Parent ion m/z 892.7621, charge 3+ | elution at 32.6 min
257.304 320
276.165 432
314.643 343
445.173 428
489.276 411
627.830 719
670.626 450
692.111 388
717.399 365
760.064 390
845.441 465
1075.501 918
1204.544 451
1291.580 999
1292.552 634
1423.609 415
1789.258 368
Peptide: KILQQSHAFNSMSEDDQEVNVTR (90%)
Chemical formula: C111H178N34O41S
Backbone bonds with an ion: 8 of 22
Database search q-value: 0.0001
Protein match: Nephrocystin 3-like N-terminal domain-containing protein (ASPBRDRAFT_211648, A0A1L9U3L0)
Position in protein: 495-517
Organism: Aspergillus brasiliensis
Measured neutral mass: 2675.264 Da
What each peak is:
1291.580 y(11)+
1075.501 y(9)+
627.830 b(11)++
845.441 y(7)+
1204.544 y(10)+
276.165 y(2)+
489.276 y(4)+
717.399 y(6)+

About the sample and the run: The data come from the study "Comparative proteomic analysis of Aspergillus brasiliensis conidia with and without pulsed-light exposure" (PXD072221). Organism: Aspergillus brasiliensis CBS 101740. Conditions of this sample: strain: CBS 101740; material: conidia; treatment: untreated control; dose: 0 J/cm2. Proteolysis: trypsin. The measurements were made on Q Exactive HF.